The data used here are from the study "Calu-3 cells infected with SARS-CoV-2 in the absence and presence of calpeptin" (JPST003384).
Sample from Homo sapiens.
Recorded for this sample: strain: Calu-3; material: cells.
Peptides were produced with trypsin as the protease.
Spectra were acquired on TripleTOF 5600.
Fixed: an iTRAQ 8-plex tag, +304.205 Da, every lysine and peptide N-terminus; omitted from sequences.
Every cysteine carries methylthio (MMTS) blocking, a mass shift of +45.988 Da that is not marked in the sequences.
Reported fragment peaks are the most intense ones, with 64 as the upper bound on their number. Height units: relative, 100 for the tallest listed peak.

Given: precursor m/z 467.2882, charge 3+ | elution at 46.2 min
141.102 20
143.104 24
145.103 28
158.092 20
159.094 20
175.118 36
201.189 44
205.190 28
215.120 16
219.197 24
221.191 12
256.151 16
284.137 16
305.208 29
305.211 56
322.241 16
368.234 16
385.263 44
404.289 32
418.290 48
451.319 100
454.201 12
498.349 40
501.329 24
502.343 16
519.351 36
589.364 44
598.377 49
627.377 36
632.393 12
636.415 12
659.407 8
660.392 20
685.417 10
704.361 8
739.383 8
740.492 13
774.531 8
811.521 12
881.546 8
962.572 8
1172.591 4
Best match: VGQALELPLR (confidence 99%)
Mods: only the fixed ones; Formula: C56[13C]7H110N17[15N]O17; Theoretical neutral mass: 1398.8502 Da; Intensity explained: 29%; Protein match: Nuclear pore membrane glycoprotein 210 (NUP210, Q8TEM1); Location: 549-558; Neutral mass: 1398.843 Da; Order taken from the database: G2-Q3, P8-L9
Peaks accounted for:
141.102 20 ?
143.104 24 ?
145.103 28 ?
158.092 20 y1-NH3
159.094 20 ?
175.118 36 y1
201.189 44 ?
205.190 28 ?
215.120 16 ?
219.197 24 ?
221.191 12 ?
256.151 16 ?
284.137 16 ?
305.208 29 ?
305.211 56 ?
322.241 16 ?
368.234 16 y3-NH3
385.263 44 y3
404.289 32 b1
418.290 48 ?
451.319 100 ?
454.201 12 ?
498.349 40 y4
501.329 24 ?
502.343 16 ?
519.351 36 ?
589.364 44 b3
598.377 49 ?
627.377 36 y5
632.393 12 ?
636.415 12 ?
659.407 8 ?
660.392 20 b4
685.417 10 ?
704.361 8 ?
739.383 8 ?
740.492 13 ?
774.531 8 ?
811.521 12 y7
881.546 8 ?
962.572 8 ?
1172.591 4 ?